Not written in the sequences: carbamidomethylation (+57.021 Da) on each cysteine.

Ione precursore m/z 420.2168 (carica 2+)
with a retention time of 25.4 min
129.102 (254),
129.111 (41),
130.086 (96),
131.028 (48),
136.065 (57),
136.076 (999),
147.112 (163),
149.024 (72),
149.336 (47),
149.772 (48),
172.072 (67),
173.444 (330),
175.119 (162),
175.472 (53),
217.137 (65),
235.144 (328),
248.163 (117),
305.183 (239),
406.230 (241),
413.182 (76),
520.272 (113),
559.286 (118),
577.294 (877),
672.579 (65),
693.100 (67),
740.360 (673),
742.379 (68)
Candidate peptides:
  VYGNTGTK, probability 0.99
Mods: none
Elemental formula: C36H58N10O13
Calculated monoisotopic mass: 838.4185 Da
Error: +0.7 ppm
Intensity explained: 78%
Backbone bonds with an ion: 7 of 7
Protein match: Pre-mRNA 3'-end-processing factor FIP1 (Fip1l1, Q9D824)
Residues: 127-134
Organism: Mus musculus
Measured neutral mass: 838.419 Da
Order taken from the database: none
Ions assigned: y1-H2O 129.102 | y1-NH3 130.086 | Y immonium 136.076 | y1 147.112 | internal GN 172.072 | a2 235.144 | y2 248.163 | y3 305.183 | y4 406.230 | y5 520.272 | y6-H2O 559.286 | y6 577.294 | y7 740.360

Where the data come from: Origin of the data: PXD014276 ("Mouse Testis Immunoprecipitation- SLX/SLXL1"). This one is from Mus musculus. Testis lysate IP with SLX/SLXL1 antibody on protein A Dynabeads, on-bead trypsin digestion, C18 desalting, nano LC (C18 50 cm, 180 min gradient), Orbitrap Fusion, data-dependent CID. Experimental condition: material: testis lysate; treatment: SLX/SLXL1 antibody immunoprecipitation. Protease: trypsin. Peptide fragmentation: HCD.